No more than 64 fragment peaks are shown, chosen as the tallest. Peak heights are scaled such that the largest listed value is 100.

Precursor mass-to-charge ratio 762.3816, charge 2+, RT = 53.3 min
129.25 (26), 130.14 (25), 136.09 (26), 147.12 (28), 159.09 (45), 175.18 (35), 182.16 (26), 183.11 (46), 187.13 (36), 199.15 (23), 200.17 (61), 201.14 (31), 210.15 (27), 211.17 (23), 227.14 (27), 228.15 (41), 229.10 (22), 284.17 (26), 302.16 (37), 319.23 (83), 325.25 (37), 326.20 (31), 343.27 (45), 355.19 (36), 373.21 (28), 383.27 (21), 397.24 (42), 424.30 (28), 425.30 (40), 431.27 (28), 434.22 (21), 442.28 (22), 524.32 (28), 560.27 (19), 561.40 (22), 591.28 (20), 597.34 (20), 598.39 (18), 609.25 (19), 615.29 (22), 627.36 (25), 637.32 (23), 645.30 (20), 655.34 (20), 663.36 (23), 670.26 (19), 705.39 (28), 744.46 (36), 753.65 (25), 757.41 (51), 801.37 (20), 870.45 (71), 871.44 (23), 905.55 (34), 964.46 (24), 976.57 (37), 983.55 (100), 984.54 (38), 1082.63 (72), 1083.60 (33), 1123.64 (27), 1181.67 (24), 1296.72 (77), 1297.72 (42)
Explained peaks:
| m/z | ion |
|---|---|
| 136.09 | immonium Y |
| 175.18 | y1 |
| 200.17 | a2 |
| 210.15 | b2-H2O |
| 228.15 | b2 |
| 319.23 | y3 |
| 325.25 | b3-H2O |
| 343.27 | b3 |
| 424.30 | b4-H2O |
| 425.30 | b4-NH3 |
| 434.22 | y4 |
| 442.28 | b4 |
| 524.32 | b5-NH3 |
| 591.28 | y10^2 |
| 597.34 | y5 |
| 753.65 | prec-H2O^2 |
| 757.41 | y6 |
| 870.45 | y7 |
| 871.44 | y7 13C |
| 983.55 | y8 |
| 984.54 | y8 13C |
| 1082.63 | y9 |
| 1083.60 | y9 13C |
| 1181.67 | y10 |
| 1296.72 | y11 |
| 1297.72 | y11 13C |
Top candidate: QVDVVLLC(+57.02)YDGSR
Reliability: confident, 99%
Chemical formula: C65H106N18O22S
Calculated monoisotopic mass: 1522.7450 Da
Matched intensity: 51%
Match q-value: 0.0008
Source protein: EF-hand domain-containing protein (Tb08.12O16.120, Q57YH4)
Protein positions: 426-438
Neutral mass: 1522.749 Da
Order not fixed by the main ion series: Q1-V2, G11-S12

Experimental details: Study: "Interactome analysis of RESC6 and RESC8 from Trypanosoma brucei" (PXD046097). The analysed material came from Trypanosoma brucei. Enzymatic digestion was performed using trypsin. Run on Orbitrap Fusion Lumos, fragmented with HCD. Expect fragment mass errors of up to 0.5 m/z.